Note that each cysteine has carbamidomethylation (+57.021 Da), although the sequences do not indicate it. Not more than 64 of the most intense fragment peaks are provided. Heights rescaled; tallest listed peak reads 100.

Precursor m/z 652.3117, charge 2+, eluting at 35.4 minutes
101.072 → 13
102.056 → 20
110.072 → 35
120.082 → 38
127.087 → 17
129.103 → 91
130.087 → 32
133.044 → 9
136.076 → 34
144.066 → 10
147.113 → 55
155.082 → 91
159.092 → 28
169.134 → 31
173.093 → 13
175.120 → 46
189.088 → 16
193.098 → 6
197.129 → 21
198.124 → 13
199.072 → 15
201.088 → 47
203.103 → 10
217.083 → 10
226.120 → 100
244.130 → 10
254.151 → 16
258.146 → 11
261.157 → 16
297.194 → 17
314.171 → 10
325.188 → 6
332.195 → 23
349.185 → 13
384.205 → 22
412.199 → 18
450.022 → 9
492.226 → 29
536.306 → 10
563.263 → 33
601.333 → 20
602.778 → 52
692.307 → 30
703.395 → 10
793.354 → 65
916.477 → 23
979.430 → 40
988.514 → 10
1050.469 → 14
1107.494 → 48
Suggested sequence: VPGAWTEACGQK (99%)
Mods: only the fixed ones | Chemical formula: C56H86N16O18S | Calculated monoisotopic mass: 1302.6027 Da | Mass error: +4.7 ppm | Explained intensity: 59% | Cleavages seen: 10 of 11 | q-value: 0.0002 | Protein match: 10-formyltetrahydrofolate dehydrogenase (ALDH1L1, H9H007) | Position in protein: 230-241
Peak labels: 147.113 y(1); 332.195 y(3); 492.226 y(4); 563.263 y(5); 692.307 y(6); 793.354 y(7); 979.430 y(8); 1050.469 y(9); 1107.494 y(10); 602.778 y(11)++; 197.129 b(2); 254.151 b(3); 325.188 b(4); 129.103 y(1)-H2O; 130.087 y(1)-NH3; 258.146 y(2)-NH3; 169.134 a(2); 297.194 a(4); 226.120 int PGA; 412.199 int PGAW; 101.072 immonium Q; 102.056 immonium E; 133.044 immonium C(cam); 159.092 immonium W

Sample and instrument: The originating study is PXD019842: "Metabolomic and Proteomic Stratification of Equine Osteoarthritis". Sampled organism(s): Equus caballus. Recorded for this sample: material: synovial fluid; extract: ProteoMiner depleted. The peptides result from digestion with trypsin. Instrument = Q Exactive.